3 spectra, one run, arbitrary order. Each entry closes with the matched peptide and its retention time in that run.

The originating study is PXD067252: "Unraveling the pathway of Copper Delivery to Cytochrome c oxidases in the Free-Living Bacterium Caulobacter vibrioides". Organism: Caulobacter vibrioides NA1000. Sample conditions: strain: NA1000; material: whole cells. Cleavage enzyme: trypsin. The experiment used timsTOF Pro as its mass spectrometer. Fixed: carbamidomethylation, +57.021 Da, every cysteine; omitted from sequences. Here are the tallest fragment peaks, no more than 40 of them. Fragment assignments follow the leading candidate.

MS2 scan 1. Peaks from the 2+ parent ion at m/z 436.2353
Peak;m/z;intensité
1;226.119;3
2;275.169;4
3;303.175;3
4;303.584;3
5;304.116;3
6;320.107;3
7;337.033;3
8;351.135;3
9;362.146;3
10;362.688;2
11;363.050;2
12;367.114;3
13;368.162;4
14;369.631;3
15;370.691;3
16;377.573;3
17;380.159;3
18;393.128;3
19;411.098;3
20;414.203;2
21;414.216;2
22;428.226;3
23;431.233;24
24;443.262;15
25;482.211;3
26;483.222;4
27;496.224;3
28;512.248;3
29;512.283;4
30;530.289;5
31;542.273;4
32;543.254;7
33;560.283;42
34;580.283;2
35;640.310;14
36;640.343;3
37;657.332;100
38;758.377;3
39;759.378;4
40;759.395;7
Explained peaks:
y2 303.175
y3 431.233
y4 560.283
y5 657.332
y6 758.377
y3-NH3 414.203
y4-H2O 542.273
y4-NH3 543.254
y5-NH3 640.310
y6-H2O²⁺ 370.691
Assignment: LTPEQQR
Confidence: 99%
Eluted at 12.5 min

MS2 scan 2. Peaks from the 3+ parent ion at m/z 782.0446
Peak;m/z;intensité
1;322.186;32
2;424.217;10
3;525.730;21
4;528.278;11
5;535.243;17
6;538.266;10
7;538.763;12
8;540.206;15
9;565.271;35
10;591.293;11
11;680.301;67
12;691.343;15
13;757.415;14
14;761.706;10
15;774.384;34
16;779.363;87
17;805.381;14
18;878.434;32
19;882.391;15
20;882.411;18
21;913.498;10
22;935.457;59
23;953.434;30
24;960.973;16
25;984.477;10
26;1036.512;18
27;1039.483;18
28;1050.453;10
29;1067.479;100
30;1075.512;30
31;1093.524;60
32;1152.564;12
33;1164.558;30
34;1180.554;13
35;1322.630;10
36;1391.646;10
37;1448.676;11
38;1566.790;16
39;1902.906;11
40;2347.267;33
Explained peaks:
y2 322.186
y4 565.271
y5 680.301
y6 779.363
y7 878.434
y8 935.457
y9 1036.512
y10 1093.524
y11 1164.558
y18²⁺ 984.477
b4 540.206
b7 882.391
b8 953.434
b9 1067.479
b10 1180.554
y10-H2O 1075.512
y10-H2O²⁺ 538.266
b9-NH3 1050.453
b9-NH3²⁺ 525.730
b13-H2O 1391.646
b14-H2O 1448.676
b15-H2O²⁺ 774.384
a9 1039.483
a10 1152.564
y10-H2O²⁺ 13C 538.763
Assignment: DFNYKDVANIAGTGVVDQDFR
Confidence: 99%
Eluted at 39.8 min

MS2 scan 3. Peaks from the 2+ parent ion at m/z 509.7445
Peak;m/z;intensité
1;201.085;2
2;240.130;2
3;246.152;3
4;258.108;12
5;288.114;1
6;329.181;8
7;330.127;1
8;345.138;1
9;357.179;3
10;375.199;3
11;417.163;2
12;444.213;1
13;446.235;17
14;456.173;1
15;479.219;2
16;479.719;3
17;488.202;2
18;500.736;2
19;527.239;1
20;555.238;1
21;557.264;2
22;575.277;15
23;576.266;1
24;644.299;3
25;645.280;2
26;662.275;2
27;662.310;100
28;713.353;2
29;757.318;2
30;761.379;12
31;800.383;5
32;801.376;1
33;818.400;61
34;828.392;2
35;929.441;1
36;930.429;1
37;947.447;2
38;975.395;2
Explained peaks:
y2 246.152
y3 375.199
y4 446.235
y5 575.277
y6 662.310
y7 761.379
y8 818.400
y9 947.447
b2 201.085
b3 258.108
b4 357.179
b5 444.213
y5-H2O 557.264
y6-NH3 645.280
y8-H2O 800.383
y8-NH3 801.376
y9-H2O 929.441
y9-NH3 930.429
b6-H2O 555.238
a4 329.181
precursor-H2O²⁺ 500.736
int(EAE) 330.127
int(SEAE) 417.163
Assignment: AEGVSEAEAR
Confidence: 99%
Eluted at 14.4 min